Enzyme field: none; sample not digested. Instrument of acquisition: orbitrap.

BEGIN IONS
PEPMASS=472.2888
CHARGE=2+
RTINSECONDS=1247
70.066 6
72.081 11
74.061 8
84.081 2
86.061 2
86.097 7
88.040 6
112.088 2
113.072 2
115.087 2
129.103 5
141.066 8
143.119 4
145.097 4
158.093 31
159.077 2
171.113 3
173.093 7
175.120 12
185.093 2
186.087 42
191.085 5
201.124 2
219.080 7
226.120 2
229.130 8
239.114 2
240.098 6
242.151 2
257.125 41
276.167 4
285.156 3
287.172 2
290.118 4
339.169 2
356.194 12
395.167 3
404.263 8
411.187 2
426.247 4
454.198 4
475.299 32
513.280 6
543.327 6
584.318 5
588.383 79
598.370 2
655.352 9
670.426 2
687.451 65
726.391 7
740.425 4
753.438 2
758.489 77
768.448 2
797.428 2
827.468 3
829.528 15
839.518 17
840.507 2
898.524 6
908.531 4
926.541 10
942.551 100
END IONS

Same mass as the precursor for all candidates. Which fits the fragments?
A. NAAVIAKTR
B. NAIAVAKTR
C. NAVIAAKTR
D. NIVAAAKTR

Select A (NAAVIAKTR).

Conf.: 99%
Annotated peaks: 175.120 (y1 +R); 276.167 (y2 +T); 404.263 (y3 +K); 475.299 (y4 +A); 588.383 (y5 +I); 687.451 (y6 +V); 758.489 (y7 +A); 829.528 (y8 +A); 186.087 (b2 +NA); 257.125 (b3 +A); 356.194 (b4 +V); 670.426 (y6-NH3); 239.114 (b3-H2O); 240.098 (b3-NH3); 339.169 (b4-NH3); 158.093 (a2); 229.130 (a3); 143.119 (int AV-CO); 171.113 (int AV); 242.151 (int AAV); 72.081 (immonium V); 74.061 (immonium T); 84.081 (immonium K-NH3); 86.097 (immonium L/I); 112.088 (immonium R-NH3)